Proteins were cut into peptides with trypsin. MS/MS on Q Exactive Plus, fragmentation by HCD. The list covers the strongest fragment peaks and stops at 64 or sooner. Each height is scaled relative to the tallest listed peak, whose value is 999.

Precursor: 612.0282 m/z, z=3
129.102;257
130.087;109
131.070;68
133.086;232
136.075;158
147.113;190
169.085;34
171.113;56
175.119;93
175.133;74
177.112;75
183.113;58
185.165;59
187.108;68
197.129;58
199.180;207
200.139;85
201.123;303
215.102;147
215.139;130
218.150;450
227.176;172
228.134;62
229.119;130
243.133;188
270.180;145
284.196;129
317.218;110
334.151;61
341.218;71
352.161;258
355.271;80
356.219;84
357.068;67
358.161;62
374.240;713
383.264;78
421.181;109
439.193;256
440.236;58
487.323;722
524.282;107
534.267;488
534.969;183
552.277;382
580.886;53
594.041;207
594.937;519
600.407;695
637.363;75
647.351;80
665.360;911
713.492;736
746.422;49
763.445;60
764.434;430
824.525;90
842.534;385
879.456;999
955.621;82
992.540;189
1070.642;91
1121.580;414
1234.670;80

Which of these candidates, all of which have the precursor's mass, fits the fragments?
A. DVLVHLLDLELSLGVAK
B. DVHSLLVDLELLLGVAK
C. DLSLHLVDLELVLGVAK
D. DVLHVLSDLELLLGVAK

Final answer: B, DVHSLLVDLELLLGVAK.

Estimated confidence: high, 99%
Peak annotations:
* 129.102 = y1-H2O
* 130.087 = y1-NH3
* 147.113 = y1
* 171.113 = internal-LG
* 187.108 = a2
* 199.180 = internal-LL-CO
* 200.139 = y2-H2O
* 201.123 = y2-NH3
* 215.102 = b2
* 215.139 = internal-LE-CO
* 218.150 = y2
* 227.176 = internal-LL
* 228.134 = internal-GVA
* 229.119 = internal-DL
* 243.133 = internal-LE
* 270.180 = internal-LGV
* 284.196 = internal-LLG
* 317.218 = y3
* 334.151 = b3-H2O
* 341.218 = internal-LGVA
* 352.161 = b3
* 356.219 = internal-LEL
* 358.161 = internal-DLE
* 374.240 = y4
* 383.264 = internal-LLGV
* 421.181 = b4-H2O
* 439.193 = b4
* 440.236 = b8^2
* 487.323 = y5
* 524.282 = a5
* 534.267 = b5-H2O
* 552.277 = b5
* 600.407 = y6
* 637.363 = a6
* 647.351 = b6-H2O
* 665.360 = b6
* 713.492 = y7
* 746.422 = b7-H2O
* 764.434 = b7
* 824.525 = y8-H2O
* 842.534 = y8
* 879.456 = b8
* 955.621 = y9
* 992.540 = b9
* 1070.642 = y10
* 1121.580 = b10
* 1234.670 = b11